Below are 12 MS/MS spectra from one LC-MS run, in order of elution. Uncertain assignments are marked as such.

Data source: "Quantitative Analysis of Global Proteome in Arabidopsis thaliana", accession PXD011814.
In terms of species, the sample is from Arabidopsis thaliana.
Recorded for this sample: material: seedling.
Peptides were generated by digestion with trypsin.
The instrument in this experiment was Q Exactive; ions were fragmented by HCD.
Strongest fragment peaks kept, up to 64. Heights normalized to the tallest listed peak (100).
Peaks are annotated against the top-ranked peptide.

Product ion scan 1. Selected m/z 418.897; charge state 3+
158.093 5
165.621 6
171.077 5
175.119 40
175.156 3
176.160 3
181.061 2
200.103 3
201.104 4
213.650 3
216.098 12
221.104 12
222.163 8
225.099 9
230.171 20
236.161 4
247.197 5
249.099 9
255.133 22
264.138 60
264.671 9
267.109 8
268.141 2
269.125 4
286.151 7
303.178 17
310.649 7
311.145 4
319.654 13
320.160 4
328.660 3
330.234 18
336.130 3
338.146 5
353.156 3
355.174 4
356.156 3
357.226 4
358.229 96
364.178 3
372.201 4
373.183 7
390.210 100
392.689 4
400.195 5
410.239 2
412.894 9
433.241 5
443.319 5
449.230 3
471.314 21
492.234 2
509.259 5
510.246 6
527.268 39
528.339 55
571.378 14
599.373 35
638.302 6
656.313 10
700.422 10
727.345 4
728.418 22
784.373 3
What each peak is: y1-NH3 (158.093), y1 (175.119), internal SQ (216.098), internal HS (225.099), tag ion (230.171), internal EH-H2O (249.099), y4-H2O^2 (255.133), y4^2 (264.138), internal EH (267.109), y2-NH3 (286.151), y2 (303.178), y5-H2O^2 (319.654), y5^2 (328.660), a1 (330.234), internal AEH (338.146), internal HSQ (353.156), y6-H2O^2 (355.174), b1 (358.229), y6^2 (364.178), y3-H2O (372.201), y3-NH3 (373.183), y3 (390.210), y7^2 (392.689), precursor-H2O^3 (412.894), b6^2 (433.241), a2 (443.319), y8^2 (449.230), b2 (471.314), y4-H2O (509.259), y4-NH3 (510.246), y4 (527.268), b3 (528.339), a4 (571.378), b4 (599.373), y5-H2O (638.302), y5 (656.313), a5 (700.422), y6 (727.345), b5 (728.418), y7 (784.373)
Candidate peptides:
1. [TMT6plex]-QLGAEHSQR | firm
PTMs: a TMT 6/10/11-plex tag on the N-terminus
Bond coverage: 8 of 8

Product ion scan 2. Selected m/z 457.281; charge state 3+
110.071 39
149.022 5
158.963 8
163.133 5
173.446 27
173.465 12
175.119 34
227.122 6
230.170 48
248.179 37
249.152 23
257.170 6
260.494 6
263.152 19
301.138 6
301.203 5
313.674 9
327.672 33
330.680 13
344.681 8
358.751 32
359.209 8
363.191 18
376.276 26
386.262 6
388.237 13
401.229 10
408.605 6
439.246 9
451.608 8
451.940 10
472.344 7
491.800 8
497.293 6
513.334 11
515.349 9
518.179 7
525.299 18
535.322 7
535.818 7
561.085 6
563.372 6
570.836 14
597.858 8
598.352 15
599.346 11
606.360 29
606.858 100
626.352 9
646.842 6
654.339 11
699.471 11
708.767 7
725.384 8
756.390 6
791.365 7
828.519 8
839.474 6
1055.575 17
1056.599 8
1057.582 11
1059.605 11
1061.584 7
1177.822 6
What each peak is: imm(H) (110.071), y1 (175.119), tag ion (230.170), b3^2 (263.152), b1 (301.203), b4^2 (327.672), y4^2 (358.751), b5^2 (363.191), b2 (388.237), precursor-NH3^3 (451.608), precursor-NH3^3 13C (451.940), y6^2 (491.800), y2-NH3 (515.349), b3 (525.299), y7^2 (535.322), b4 (654.339), y4-NH3 (699.471), b5 (725.384), y5-NH3 (828.519)
Candidate peptides:
1. [TMT6plex]-ASHEAIK[TMT6plex]R | firm
PTMs: a TMT 6/10/11-plex tag on the N-terminus and a TMT 6/10/11-plex tag on K7
Bond coverage: 6 of 7

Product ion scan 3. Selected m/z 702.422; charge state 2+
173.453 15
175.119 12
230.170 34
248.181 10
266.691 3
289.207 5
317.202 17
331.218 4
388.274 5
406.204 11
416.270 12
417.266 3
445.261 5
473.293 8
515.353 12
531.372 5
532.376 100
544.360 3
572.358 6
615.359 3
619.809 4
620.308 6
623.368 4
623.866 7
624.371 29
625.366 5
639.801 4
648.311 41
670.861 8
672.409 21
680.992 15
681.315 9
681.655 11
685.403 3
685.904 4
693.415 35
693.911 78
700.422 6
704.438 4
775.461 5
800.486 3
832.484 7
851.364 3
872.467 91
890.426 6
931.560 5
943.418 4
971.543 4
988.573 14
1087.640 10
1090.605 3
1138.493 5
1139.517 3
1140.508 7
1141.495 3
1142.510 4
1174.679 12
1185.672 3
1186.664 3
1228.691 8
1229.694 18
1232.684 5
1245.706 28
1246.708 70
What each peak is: y1 (175.119), tag ion (230.170), a1 (289.207), b1 (317.202), a2 (388.274), b2 (416.270), b3 (473.293), y2-NH3 (515.353), y2 (532.376), b4 (572.358), b8^2 (615.359), precursor-H2O^2 (693.415), precursor-NH3^2 (693.911), b5 (700.422), y5 (832.484), b7 (872.467), y6 (931.560), y7-NH3 (971.543), y7 (988.573), y8 (1087.640)
Candidate peptides:
1. [TMT6plex]-SVGVQGDK[TMT6plex]R | firm
PTMs: a TMT 6/10/11-plex tag on the N-terminus and a TMT 6/10/11-plex tag on K8
Bond coverage: 7 of 8

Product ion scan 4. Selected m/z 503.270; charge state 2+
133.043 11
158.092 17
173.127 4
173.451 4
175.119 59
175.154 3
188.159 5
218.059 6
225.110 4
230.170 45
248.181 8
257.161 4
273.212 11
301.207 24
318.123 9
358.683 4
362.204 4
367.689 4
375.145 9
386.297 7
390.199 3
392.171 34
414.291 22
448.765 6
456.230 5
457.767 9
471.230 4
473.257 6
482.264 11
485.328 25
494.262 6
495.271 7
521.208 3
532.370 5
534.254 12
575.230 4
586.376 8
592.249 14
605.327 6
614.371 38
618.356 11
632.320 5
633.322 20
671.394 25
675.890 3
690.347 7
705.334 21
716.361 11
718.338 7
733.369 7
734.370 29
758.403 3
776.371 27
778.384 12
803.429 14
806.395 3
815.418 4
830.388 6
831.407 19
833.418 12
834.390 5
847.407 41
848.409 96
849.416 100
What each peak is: imm(C(cam)) (133.043), y1-NH3 (158.092), y1 (175.119), tag ion (230.170), a1 (273.212), b1 (301.207), y2-NH3 (318.123), y3-NH3 (375.145), a2 (386.297), y3 (392.171), b2 (414.291), b3 (485.328), precursor-H2O^2 (494.262), y4 (521.208), a4 (586.376), y5 (592.249), b4 (614.371), b5 (671.394), y6 (705.334)
Candidate peptides:
1. [TMT6plex]-AIAEGC[Carbamidomethyl]R | firm
PTMs: a TMT 6/10/11-plex tag on the N-terminus and carbamidomethylation on C6
Bond coverage: 6 of 6

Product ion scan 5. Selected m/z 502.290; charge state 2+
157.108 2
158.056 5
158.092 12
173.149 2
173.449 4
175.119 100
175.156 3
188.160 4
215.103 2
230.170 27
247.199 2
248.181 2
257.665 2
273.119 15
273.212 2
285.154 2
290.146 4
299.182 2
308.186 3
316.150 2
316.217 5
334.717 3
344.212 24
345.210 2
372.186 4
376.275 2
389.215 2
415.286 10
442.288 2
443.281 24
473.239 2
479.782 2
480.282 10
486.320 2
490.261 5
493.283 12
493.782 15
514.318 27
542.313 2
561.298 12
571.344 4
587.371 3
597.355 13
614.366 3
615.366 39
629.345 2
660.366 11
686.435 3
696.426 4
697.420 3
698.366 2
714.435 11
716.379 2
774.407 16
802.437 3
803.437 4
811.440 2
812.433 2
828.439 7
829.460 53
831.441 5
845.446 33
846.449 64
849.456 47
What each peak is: y1-H2O (157.108), y1-NH3 (158.092), y1 (175.119), internal VD (215.103), tag ion (230.170), y2-NH3 (273.119), y2 (290.146), internal TVD (316.150), a1 (316.217), b1 (344.212), y3-NH3 (372.186), y3 (389.215), a2 (415.286), b2 (443.281), y4-NH3 (473.239), a3 (486.320), y4 (490.261), precursor-H2O^2 (493.283), b3 (514.318), y5 (561.298), a4 (587.371), b4-H2O (597.355), b4 (615.366), y6 (660.366), a5 (686.435), b5-H2O (696.426), b5 (714.435), b6-NH3 (812.433), b6 (829.460)
Candidate peptides:
1. [TMT6plex]-NVATVDR | firm
PTMs: a TMT 6/10/11-plex tag on the N-terminus
Bond coverage: 6 of 6

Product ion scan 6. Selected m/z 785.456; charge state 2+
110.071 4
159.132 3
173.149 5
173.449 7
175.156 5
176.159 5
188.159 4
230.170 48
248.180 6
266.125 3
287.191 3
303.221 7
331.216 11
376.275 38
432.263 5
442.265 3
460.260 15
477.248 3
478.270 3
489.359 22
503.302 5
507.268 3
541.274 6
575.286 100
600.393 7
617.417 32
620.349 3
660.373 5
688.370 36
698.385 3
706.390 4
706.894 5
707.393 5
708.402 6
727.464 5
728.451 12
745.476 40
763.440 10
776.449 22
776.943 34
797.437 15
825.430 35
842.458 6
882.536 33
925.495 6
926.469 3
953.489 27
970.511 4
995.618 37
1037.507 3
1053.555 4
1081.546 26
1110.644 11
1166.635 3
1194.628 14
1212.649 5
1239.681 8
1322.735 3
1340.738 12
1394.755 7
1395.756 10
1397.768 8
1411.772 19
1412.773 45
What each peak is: imm(H) (110.071), tag ion (230.170), internal HQ (266.125), a1 (303.221), b1 (331.216), y1 (376.275), a2 (432.263), b2 (460.260), b6^2 (477.248), y2 (489.359), internal LHQQ (507.268), b7^2 (541.274), b3 (575.286), y3-NH3 (600.393), y3 (617.417), y8^2 (620.349), a4 (660.373), b4 (688.370), y4-H2O (727.464), y4-NH3 (728.451), y4 (745.476), precursor-H2O^2 (776.449), precursor-NH3^2 (776.943), a5 (797.437), b5 (825.430), y5 (882.536), a6 (925.495), b6 (953.489), y6 (995.618), a7 (1053.555), b7 (1081.546), y7 (1110.644), a8 (1166.635), b8 (1194.628), y8 (1239.681)
Candidate peptides:
1. [TMT6plex]-TEDLHQQLK[TMT6plex] | firm
PTMs: a TMT 6/10/11-plex tag on the N-terminus and a TMT 6/10/11-plex tag on K9
Bond coverage: 8 of 8

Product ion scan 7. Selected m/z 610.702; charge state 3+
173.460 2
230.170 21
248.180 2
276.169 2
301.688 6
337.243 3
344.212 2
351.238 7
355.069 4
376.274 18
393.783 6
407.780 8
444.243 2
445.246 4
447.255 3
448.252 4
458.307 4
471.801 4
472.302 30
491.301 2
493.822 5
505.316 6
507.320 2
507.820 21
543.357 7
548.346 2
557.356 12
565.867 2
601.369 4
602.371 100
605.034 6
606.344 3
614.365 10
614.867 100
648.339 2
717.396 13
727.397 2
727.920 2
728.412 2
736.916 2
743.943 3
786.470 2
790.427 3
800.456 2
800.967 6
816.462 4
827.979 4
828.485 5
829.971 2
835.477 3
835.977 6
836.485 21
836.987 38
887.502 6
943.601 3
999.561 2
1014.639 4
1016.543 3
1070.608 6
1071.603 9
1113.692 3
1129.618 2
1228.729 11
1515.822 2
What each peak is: tag ion (230.170), y3^2 (301.688), b1 (344.212), b2^2 (351.238), y1 (376.274), b3^2 (407.780), b4^2 (472.302), y2 (505.316), b5^2 (507.820), b6-H2O^2 (548.346), b6^2 (557.356), y3 (602.371), b7^2 (614.867), y4 (717.396), b9^2 (727.920), y9^2 (743.943), y5 (816.462), y6 (887.502), b4 (943.601), b5 (1014.639), y7 (1016.543), b6 (1113.692), y8 (1129.618), b7 (1228.729)
Candidate peptides:
1. [TMT6plex]-NK[TMT6plex]IEAVDPEK[TMT6plex] | firm
PTMs: a TMT 6/10/11-plex tag on the N-terminus, a TMT 6/10/11-plex tag on K2 and a TMT 6/10/11-plex tag on K10
Bond coverage: 9 of 9

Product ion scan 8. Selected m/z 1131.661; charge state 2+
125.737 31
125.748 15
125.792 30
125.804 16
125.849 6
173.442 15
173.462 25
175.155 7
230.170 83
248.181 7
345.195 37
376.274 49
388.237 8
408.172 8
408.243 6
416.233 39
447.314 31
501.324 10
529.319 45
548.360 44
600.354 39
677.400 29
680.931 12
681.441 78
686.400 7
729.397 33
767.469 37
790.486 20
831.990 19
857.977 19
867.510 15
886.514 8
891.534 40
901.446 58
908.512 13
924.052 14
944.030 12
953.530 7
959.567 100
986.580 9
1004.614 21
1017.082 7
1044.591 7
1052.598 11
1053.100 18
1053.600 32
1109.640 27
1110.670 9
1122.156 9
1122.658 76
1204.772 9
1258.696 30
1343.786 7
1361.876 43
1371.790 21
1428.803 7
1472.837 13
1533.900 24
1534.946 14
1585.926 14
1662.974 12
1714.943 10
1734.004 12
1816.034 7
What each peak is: tag ion (230.170), b1 (345.195), y1 (376.274), a2 (388.237), b2 (416.233), y2 (447.314), a3 (501.324), b3 (529.319), y3 (548.360), b4 (600.354), y4 (677.400), y8^2 (681.441), b9^2 (686.400), b5 (729.397), y10^2 (767.469), y5 (790.486), y11^2 (831.990), b12^2 (857.977), y12^2 (867.510), y6 (891.534), b7 (901.446), b13^2 (908.512), y13^2 (924.052), b14^2 (944.030), y14^2 (959.567), y7 (1004.614), precursor-H2O^2 (1122.658), b8 (1258.696), a9 (1343.786), y8 (1361.876), b9 (1371.790), b10 (1472.837), y10 (1533.900), b11 (1585.926), y11 (1662.974), b12 (1714.943), y12 (1734.004), b13 (1816.034)
Candidate peptides:
1. [TMT6plex]-DALAEGDK[TMT6plex]ITLETAK[TMT6plex] | firm
PTMs: a TMT 6/10/11-plex tag on the N-terminus, a TMT 6/10/11-plex tag on K8 and a TMT 6/10/11-plex tag on K15
Bond coverage: 13 of 14

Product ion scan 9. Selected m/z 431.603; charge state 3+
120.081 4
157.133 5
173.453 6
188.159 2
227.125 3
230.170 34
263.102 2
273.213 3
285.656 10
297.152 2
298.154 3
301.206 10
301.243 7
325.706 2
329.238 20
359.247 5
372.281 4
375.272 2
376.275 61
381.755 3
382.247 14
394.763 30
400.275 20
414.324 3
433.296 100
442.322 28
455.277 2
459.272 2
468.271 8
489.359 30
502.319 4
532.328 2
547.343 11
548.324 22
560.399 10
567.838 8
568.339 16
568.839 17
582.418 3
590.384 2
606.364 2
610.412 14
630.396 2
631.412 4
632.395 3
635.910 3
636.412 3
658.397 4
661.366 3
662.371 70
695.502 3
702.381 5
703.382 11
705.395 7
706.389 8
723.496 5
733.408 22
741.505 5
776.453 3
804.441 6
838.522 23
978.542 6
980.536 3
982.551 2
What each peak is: imm(F) (120.081), tag ion (230.170), a1 (273.213), b1 (301.206), y1-NH3 (359.247), a2 (372.281), y1 (376.275), b2 (400.275), y2 (489.359), b3 (547.343), y3 (560.399), b4 (662.371), b5 (733.408), a6 (776.453), b6 (804.441)
Candidate peptides:
1. [TMT6plex]-AVFDAAIK[TMT6plex] | firm
PTMs: a TMT 6/10/11-plex tag on the N-terminus and a TMT 6/10/11-plex tag on K8
Bond coverage: 7 of 7

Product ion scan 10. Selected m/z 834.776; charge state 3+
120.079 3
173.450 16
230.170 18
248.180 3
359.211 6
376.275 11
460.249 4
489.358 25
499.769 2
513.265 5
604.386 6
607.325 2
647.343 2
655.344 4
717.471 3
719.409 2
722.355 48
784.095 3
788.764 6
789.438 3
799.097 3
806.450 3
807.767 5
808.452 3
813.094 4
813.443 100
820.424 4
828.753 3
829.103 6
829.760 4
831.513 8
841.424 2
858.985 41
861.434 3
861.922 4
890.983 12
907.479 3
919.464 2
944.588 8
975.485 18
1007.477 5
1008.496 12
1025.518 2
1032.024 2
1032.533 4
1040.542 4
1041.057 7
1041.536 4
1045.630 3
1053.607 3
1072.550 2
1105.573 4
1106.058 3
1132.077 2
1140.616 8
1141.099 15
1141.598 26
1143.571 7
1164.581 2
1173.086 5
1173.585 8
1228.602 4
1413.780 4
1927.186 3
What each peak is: imm(F) (120.079), tag ion (230.170), b1 (359.211), y1 (376.275), y2 (489.358), b6^2 (513.265), y3 (604.386), b3 (607.325), y4 (717.471), b4 (722.355), y12-H2O^2 (808.452), precursor-CH4SO^3 (813.443), precursor-NH3^3 (829.103), y5 (831.513), y13-CH4SO^2 (858.985), y13^2 (890.983), y6 (944.588), b15^2 (1007.477), b6-NH3 (1008.496), b6 (1025.518), y7 (1045.630), y16^2 (1072.550)
Candidate peptides:
1. [TMT6plex]-ETFDFRPGM[Oxidation]MTINLDLK[TMT6plex] | tentative
2. [TMT6plex]-ETFDFRPGMM[Oxidation]TINLDLK[TMT6plex] | tentative
The site of the modification is ambiguous.

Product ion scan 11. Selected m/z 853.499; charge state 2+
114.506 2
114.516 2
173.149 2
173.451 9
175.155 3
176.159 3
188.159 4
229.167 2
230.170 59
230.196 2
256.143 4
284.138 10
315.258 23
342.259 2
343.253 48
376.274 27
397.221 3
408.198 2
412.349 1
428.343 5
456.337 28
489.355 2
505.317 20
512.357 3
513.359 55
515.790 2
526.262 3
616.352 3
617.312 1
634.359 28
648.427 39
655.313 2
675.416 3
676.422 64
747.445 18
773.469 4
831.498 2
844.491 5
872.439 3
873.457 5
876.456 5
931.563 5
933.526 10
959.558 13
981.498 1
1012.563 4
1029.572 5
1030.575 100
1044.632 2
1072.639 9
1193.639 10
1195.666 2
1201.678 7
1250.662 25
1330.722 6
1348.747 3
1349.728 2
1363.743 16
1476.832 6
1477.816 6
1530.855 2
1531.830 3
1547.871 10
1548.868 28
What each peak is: tag ion (230.170), internal PW-CO (256.143), internal PW (284.138), a1 (315.258), b1 (343.253), y1 (376.274), internal PWI (397.221), a2 (428.343), b2 (456.337), y2 (505.317), b3 (513.359), y6^2 (515.790), internal PWIE (526.262), y3-H2O (616.352), y3 (634.359), a4 (648.427), b4 (676.422), y4 (747.445), b5 (773.469), precursor-H2O^2 (844.491), a6 (931.563), y5 (933.526), b6 (959.558), y6-H2O (1012.563), y6 (1030.575), b7 (1072.639), y7 (1193.639), b8 (1201.678), y8 (1250.662), b9 (1330.722), y9 (1363.743)
Candidate peptides:
1. [TMT6plex]-LLGYPWIEEK[TMT6plex] | firm
PTMs: a TMT 6/10/11-plex tag on the N-terminus and a TMT 6/10/11-plex tag on K10
Bond coverage: 9 of 9

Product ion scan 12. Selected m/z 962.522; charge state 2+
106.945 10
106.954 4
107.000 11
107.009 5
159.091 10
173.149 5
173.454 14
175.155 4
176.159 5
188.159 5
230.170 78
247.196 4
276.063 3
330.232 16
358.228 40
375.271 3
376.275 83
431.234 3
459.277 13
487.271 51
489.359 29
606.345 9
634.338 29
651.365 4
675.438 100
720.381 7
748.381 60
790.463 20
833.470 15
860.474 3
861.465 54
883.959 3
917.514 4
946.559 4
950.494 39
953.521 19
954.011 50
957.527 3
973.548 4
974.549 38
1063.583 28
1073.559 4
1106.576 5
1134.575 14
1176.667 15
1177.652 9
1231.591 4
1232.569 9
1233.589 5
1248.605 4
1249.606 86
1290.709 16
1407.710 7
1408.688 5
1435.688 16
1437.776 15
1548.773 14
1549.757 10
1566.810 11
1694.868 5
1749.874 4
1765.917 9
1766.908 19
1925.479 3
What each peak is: imm(W) (159.091), tag ion (230.170), internal C[Carbamidomethyl]D (276.063), a1 (330.232), b1 (358.228), y1 (376.275), a2 (459.277), b2 (487.271), y2 (489.359), a3 (606.345), b3 (634.338), y3 (675.438), b4 (748.381), y4 (790.463), a5 (833.470), b5 (861.465), a6 (946.559), y5 (950.494), precursor-H2O^2 (953.521), precursor-NH3^2 (954.011), b6-NH3 (957.527), b6 (974.549), y6 (1063.583), b7 (1134.575), y7 (1176.667), b8-H2O (1231.591), b8-NH3 (1232.569), b8 (1249.606), y8 (1290.709), b9 (1435.688), y9 (1437.776), b10 (1548.773), y10 (1566.810)
Candidate peptides:
1. [TMT6plex]-QEFNLLC[Carbamidomethyl]DWIK[TMT6plex] | firm
PTMs: a TMT 6/10/11-plex tag on the N-terminus, carbamidomethylation on C7 and a TMT 6/10/11-plex tag on K11
Bond coverage: 10 of 10